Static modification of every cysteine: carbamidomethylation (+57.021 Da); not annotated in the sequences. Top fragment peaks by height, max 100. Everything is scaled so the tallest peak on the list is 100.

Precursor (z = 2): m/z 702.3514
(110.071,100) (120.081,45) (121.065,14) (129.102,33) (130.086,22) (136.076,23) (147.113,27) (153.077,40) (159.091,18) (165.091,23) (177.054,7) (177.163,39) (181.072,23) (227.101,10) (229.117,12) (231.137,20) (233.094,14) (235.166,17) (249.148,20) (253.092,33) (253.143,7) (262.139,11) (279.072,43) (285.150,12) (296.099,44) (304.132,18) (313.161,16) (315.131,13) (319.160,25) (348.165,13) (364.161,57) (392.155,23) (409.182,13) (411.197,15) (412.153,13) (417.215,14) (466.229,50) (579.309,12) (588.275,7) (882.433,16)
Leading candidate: [Carbamyl]-HDLLTMAIFGDK (strong)
Mods: carbamylation on the N-terminus
Error: -2.3 ppm
Intensity explained: 54%
Bond coverage: 9 of 11
Protein match: Pro-epidermal growth factor (Egf, P07522)
Neutral mass: 1402.688 Da
Residues the ladder does not order: T5-A7
Identified fragments: immonium H 110.07 | immonium F 120.08 | y1-H2O 129.10 | y1-NH3 130.09 | y1 147.11 | a1 153.08 | b1 181.07 | internal-DL 229.12 | internal-TM 233.09 | y2 262.14 | b2 296.10 | internal-TMA 304.13 | y3 319.16 | b3 409.18 | internal-LTMA 417.22 | y4 466.23 | y5 579.31 | y8 882.43

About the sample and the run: Sample: Rattus norvegicus. Experimental condition: method: nanoLC-MS/MS, data-dependent acquisition, label-free. The peptides result from digestion with trypsin.